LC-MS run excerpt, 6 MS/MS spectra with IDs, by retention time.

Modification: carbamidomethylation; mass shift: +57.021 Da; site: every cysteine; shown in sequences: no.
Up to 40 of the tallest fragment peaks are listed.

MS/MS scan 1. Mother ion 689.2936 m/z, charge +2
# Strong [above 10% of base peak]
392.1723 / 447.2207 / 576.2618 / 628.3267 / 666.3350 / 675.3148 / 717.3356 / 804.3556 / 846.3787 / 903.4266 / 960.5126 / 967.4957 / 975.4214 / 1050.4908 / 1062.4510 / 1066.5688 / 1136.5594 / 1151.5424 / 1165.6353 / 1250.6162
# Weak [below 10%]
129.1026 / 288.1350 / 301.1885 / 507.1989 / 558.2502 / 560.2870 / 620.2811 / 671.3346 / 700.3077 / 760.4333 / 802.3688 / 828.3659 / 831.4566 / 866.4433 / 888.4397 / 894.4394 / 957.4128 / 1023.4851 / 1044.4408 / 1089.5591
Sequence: EWSEEPIDCGR
Posterior probability: 99%
Modified residues: only the fixed ones | Mass error: +4.3 ppm | Backbone bonds with an ion: 7 of 10
Peak assignments:
288.1350 a2
392.1723 y3
507.1989 y4
620.2811 y5
700.3077 y6-NH3
717.3356 y6
828.3659 y7-H2O
846.3787 y7
957.4128 y8-H2O
975.4214 y8
1044.4408 y9-H2O
1062.4510 y9
Further peaks fit a co-eluting peptide: KVTFVEDCVGPK (2+, m/z 689.86): y3 301.1885, y5 560.2870, y6 675.3148, y7 804.3556, y8 903.4266, y9 1050.4908, y10 1151.5424, y11 1250.6162

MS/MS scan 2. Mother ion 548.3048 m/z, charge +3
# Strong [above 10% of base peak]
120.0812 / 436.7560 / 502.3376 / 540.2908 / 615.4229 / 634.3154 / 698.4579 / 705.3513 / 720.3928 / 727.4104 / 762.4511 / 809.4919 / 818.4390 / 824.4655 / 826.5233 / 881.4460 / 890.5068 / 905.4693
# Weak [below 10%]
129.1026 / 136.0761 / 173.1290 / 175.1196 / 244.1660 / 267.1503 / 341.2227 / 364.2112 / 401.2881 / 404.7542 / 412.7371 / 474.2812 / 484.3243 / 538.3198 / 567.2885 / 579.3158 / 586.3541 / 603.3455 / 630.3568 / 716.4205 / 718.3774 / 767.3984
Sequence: FFADPLKPPPVGTTR
Posterior probability: 90%
Modified residues: none | Mass error: +2.9 ppm | Backbone bonds with an ion: 4 of 14
Peak assignments:
120.0812 imm. F
175.1196 y1
267.1503 a2
364.2112 y7++
412.7371 y8++
630.3568 y6
727.4104 y7
824.4655 y8

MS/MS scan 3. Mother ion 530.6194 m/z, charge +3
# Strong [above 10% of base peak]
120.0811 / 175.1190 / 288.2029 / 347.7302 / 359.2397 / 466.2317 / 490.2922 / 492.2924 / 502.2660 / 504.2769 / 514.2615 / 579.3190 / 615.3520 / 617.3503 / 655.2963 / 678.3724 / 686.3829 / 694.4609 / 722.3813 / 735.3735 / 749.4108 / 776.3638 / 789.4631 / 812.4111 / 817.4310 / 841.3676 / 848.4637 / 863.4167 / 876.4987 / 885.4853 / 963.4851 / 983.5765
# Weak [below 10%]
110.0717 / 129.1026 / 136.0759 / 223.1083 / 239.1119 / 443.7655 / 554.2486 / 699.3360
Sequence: SFQQTIAQALQAQR
Posterior probability: 90%
Modified residues: none | Mass error: +2.6 ppm | Backbone bonds with an ion: 6 of 13
Peak assignments:
120.0811 imm. F
175.1190 y1
502.2660 y4
615.3520 y5
678.3724 y12++
686.3829 y6
885.4853 y8

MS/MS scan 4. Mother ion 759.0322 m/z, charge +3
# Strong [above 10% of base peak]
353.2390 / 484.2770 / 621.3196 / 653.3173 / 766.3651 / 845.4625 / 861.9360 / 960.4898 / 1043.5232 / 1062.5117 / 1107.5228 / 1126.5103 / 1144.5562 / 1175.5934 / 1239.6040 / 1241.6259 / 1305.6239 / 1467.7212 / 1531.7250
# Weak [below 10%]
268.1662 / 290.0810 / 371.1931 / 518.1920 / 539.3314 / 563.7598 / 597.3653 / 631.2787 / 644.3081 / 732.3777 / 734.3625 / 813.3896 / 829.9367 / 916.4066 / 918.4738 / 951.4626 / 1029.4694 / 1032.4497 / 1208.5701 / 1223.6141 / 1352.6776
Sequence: CELDLLPEPTM(ox)DLNEWKR
Posterior probability: 99%
Modified residues: oxidation on M11 | Mass error: +3.8 ppm | Backbone bonds with an ion: 10 of 17
Peak assignments:
290.0810 b2
518.1920 b4
621.3196 y10-CH4SO++
631.2787 b5
644.3081 y10-H2O++
653.3173 y10++
732.3777 y5
734.3625 y12-CH4SO++
766.3651 y12++
845.4625 y6
960.4898 y7
1043.5232 y8-CH4SO
1107.5228 y8
1208.5701 y9
1241.6259 y10-CH4SO
1305.6239 y10
1467.7212 y12-CH4SO
1531.7250 y12

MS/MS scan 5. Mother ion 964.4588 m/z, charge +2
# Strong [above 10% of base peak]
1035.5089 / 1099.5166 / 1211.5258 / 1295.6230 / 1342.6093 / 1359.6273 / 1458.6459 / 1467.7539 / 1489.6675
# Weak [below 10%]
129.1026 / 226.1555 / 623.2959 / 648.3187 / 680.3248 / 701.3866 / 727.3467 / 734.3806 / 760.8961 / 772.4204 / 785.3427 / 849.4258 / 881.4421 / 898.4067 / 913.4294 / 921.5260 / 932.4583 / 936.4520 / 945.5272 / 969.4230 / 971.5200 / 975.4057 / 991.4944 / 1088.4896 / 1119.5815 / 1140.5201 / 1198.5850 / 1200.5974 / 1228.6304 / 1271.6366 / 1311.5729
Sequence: DLDPKPYWWYM(ox)ELR
Posterior probability: 90%
Modified residues: oxidation on M11 | Mass error: +2.9 ppm | Backbone bonds with an ion: 4 of 13
Peak assignments:
648.3187 y9-CH4SO++
680.3248 y9++
727.3467 y5
849.4258 y6-CH4SO
913.4294 y6
932.4583 parent-CH4SO++
1035.5089 y7-CH4SO
1099.5166 y7
1295.6230 y9-CH4SO
1342.6093 y9-NH3
1359.6273 y9

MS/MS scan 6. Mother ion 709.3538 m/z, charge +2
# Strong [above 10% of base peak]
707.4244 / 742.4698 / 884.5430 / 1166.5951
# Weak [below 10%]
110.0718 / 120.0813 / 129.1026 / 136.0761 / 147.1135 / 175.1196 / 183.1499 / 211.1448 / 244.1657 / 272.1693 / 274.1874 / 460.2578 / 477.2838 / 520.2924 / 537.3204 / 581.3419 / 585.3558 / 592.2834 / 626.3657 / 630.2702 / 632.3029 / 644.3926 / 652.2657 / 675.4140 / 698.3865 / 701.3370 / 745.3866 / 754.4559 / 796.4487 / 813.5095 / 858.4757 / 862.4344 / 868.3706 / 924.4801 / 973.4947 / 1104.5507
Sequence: EALMDLLGDADVR
Posterior probability: 90%
Modified residues: none | Mass error: +0.8 ppm | Backbone bonds with an ion: 8 of 12
Peak assignments:
175.1196 y1
274.1874 y2
460.2578 y4
632.3029 y6
745.3866 y7
858.4757 y8
973.4947 y9
1104.5507 y10

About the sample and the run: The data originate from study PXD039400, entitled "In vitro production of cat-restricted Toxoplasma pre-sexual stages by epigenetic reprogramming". The study covers Homo sapiens and Toxoplasma gondii RH. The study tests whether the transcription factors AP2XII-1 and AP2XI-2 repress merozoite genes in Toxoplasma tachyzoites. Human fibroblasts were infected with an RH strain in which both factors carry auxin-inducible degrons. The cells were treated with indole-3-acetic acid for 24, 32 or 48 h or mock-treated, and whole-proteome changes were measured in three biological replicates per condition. Recorded for this sample: strain: RH AP2XII-1 mAID / AP2XI-2 mAID; material: infected human foreskin fibroblast cells; genotype: AP2XII-1 and AP2XI-2 conditional double knockdown (auxin-inducible degron); treatment: indole-3-acetic acid (AP2 depletion); time: 48 h; medium: DMEM with 10% fetal bovine serum. The digest was prepared with trypsin. Spectrometer: Q Exactive HF.